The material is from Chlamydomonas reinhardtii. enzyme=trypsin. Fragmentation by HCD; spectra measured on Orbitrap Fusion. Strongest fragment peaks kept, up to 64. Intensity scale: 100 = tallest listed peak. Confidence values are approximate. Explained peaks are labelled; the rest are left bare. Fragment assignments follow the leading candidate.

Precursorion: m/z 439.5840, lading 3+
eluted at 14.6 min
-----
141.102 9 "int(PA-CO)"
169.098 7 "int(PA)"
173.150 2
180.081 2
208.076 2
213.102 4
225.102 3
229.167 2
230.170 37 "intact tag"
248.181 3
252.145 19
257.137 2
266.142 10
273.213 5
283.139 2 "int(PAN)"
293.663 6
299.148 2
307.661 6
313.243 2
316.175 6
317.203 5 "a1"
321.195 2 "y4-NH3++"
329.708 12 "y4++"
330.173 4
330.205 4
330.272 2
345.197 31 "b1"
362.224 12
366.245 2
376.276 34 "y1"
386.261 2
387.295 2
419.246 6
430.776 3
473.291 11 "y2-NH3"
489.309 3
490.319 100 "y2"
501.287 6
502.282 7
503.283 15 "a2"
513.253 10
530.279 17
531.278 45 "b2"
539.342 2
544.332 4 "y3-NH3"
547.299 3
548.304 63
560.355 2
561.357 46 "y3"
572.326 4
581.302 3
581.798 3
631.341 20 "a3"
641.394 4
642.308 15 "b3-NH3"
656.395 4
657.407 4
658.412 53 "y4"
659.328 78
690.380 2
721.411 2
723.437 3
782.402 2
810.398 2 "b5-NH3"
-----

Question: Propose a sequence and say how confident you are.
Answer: (+229.16)-DWQPANK(+229.16)
Reliability: very strong, 99%